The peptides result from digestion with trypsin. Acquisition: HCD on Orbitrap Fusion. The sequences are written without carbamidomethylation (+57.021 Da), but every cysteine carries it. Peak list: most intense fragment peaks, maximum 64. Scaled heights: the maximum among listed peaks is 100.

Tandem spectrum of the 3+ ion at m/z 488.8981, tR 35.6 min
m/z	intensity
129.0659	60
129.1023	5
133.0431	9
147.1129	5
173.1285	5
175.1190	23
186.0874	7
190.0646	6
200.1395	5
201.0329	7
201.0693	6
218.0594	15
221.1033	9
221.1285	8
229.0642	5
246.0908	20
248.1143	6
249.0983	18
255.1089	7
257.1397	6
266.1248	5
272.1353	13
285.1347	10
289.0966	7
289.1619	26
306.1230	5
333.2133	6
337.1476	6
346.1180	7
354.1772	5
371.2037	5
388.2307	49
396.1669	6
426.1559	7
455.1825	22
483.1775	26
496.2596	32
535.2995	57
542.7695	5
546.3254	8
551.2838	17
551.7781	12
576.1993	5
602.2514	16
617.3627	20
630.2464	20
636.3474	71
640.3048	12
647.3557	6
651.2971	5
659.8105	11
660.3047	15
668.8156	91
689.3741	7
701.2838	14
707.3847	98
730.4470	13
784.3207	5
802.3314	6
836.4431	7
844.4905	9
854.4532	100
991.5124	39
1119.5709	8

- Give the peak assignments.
  b2 at 129.0659; immonium C(cam) at 133.0431; y1 at 175.1190; b3 at 186.0874; int. GC-CO at 190.0646; int. GC at 218.0594; int. HF-CO at 257.1397; int. QH at 266.1248; y2-NH3 at 272.1353; int. HF at 285.1347; int. CQ at 289.0966; y2 at 289.1619; b6²⁺ at 306.1230; b4 at 346.1180; y3-NH3 at 371.2037; y3 at 388.2307; int. CQH at 426.1559; int. GCQH at 483.1775; y8²⁺ at 496.2596; y4 at 535.2995; y9-H2O²⁺ at 551.2838; y9-NH3²⁺ at 551.7781; y5 at 636.3474; y10²⁺ at 640.3048; y11-H2O²⁺ at 659.8105; y11-NH3²⁺ at 660.3047; y11²⁺ at 668.8156; y6-H2O at 689.3741; y6 at 707.3847; y7-H2O at 836.4431; y7 at 854.4532; y8 at 991.5124; y9 at 1119.5709

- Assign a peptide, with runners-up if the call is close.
  1. GAGCQHFATFVNR [99%]

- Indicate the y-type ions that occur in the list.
  y1, y2, y3, y4, y5, y6, y7, y8, y9, y10 and y11.

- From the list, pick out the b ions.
  b2, b3, b4 and b6.

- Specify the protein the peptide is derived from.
  Phosphate acetyltransferase (pta, A0AA86DY27, Sulfurospirillum multivorans), residues 163 to 175.